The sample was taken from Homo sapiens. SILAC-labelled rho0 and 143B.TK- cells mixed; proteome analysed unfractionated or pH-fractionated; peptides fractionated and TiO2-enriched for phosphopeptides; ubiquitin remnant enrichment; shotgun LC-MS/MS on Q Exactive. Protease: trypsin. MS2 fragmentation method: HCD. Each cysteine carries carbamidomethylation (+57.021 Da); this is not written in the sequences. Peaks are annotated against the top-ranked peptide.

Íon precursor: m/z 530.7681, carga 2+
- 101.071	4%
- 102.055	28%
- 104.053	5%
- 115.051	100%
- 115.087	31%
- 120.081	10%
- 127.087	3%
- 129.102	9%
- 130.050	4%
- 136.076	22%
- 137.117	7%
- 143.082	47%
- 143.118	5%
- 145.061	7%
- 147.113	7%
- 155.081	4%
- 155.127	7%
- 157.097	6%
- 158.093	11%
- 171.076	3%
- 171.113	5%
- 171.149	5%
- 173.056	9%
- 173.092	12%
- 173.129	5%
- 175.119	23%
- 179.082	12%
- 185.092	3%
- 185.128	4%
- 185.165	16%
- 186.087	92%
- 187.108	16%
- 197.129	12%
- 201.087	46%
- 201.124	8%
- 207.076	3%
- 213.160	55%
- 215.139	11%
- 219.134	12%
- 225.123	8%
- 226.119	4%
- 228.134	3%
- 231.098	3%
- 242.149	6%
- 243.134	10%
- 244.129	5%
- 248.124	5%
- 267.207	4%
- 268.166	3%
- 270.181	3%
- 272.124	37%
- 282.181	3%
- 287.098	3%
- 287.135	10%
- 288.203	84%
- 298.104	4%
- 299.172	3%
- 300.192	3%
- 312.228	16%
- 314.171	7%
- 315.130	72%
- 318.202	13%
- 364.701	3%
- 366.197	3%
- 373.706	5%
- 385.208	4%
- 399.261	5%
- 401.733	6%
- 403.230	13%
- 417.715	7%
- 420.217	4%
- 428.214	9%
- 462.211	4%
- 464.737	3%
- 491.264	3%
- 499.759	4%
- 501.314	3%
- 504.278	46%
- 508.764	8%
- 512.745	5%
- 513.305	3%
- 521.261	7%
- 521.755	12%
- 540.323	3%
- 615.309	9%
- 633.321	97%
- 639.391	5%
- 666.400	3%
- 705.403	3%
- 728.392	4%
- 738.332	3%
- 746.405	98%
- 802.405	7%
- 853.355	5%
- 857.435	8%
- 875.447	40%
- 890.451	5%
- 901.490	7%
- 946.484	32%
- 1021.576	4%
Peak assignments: immonium E = 102.06 | b1 = 115.05 | a2 = 158.09 | int(AE-CO) = 173.09 | y1 = 175.12 | b2 = 186.09 | int(AE) = 201.09 | int(EL-CO) = 215.14 | int(EL-H2O) = 225.12 | int(ET) = 231.10 | int(EL) = 243.13 | y4-NH3++ = 244.13 | a3 = 287.14 | y2 = 288.20 | int(AEL) = 314.17 | b3 = 315.13 | y6-H2O++ = 364.70 | y6++ = 373.71 | y3 = 403.23 | b4 = 428.21 | y8-H2O++ = 464.74 | y4 = 504.28 | y5-H2O = 615.31 | y5 = 633.32 | y6-H2O = 728.39 | y6 = 746.41 | y7-H2O = 857.44 | y7 = 875.45 | y8 = 946.48
Match: [Carbamyl]-AAELETDIR (99%)
Modifications: carbamylation on the N-terminus; Protein's organism: Homo sapiens